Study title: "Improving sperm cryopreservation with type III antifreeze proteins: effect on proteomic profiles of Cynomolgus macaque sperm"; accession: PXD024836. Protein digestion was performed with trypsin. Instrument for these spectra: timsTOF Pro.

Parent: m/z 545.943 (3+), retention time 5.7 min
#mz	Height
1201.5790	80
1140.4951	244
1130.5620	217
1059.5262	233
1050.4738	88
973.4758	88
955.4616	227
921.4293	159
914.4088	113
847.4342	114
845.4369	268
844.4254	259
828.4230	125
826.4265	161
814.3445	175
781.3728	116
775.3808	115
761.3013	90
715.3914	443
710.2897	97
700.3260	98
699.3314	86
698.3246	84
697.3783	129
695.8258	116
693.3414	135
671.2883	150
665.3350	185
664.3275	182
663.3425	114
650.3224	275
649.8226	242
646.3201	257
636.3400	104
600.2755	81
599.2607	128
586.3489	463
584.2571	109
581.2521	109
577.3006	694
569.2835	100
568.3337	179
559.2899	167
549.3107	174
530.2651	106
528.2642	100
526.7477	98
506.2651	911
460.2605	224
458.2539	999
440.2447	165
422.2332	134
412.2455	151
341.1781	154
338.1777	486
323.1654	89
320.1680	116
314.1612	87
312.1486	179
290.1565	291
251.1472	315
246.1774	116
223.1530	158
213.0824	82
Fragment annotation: 246.1774 = y2; 458.2539 = y4; 586.3489 = y5; 715.3914 = y6; 844.4254 = y7; 1059.5262 = y9; 530.2651 = y9^2+; 1130.5620 = y10; 1201.5790 = y11; 649.8226 = y12^2+; 693.3414 = y13^2+; 251.1472 = b2; 338.1777 = b3; 506.2651 = b5; 577.3006 = b6; 664.3275 = b7; 921.4293 = b9; 1050.4738 = b10; 695.8258 = b13^2+; 440.2447 = y4-18; 568.3337 = y5-18; 697.3783 = y6-18; 826.4265 = y7-18; 955.4616 = y8-17; 320.1680 = b3-18; 559.2899 = b6-18; 646.3201 = b7-18; 223.1530 = a2; 549.3107 = a6; 636.3400 = a7; 213.0824 = PD internal; 341.1781 = KPD internal; 584.2571 = PAASQE internal; 650.3224 = y12^2+ iso1
Proposed peptide: HLSPAASQEEKPDVK, 0.99
PTMs: none; Elemental formula: C70H114N20O25; Calculated mass: 1634.8264 Da; Backbone bonds with an ion: 11 of 14; Precursor neutral mass: 1634.807 Da